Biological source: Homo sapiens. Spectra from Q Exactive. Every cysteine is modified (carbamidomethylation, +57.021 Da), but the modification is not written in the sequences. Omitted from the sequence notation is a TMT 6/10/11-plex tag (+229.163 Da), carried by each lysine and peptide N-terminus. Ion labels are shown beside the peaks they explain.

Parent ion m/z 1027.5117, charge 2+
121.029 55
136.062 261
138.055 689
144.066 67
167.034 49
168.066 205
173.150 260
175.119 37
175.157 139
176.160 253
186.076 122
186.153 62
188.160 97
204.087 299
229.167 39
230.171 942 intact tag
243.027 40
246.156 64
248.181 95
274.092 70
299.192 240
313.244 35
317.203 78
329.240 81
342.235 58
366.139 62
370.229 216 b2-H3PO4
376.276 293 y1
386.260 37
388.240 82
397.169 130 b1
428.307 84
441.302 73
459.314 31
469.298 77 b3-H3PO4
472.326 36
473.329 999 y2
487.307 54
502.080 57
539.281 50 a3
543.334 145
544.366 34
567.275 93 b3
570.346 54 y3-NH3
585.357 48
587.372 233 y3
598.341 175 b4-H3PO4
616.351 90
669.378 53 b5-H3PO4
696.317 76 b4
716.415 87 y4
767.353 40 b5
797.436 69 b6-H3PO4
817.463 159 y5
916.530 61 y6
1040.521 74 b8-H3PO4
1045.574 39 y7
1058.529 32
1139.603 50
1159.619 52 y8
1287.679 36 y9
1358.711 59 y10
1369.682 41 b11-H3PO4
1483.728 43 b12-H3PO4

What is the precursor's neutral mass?
Using (m/z − 1.00728) × 2, the mass is 2053.009 Da.

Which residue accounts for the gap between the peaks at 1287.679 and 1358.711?
A residue mass of 71.037, that of alanine (A), matches the observed gap of 71.032.

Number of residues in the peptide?
It contains 14 residues.

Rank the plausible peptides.
  S[+79.9663]AVEAQNEVTENPK - 99%

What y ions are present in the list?
y1, y2, y3, y4, y5, y6, y7, y8, y9 and y10.

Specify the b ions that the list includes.
b1, b3, b4 and b5.

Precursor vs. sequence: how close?
The m/z calculates to 1027.5140, so the error is -2.2 ppm.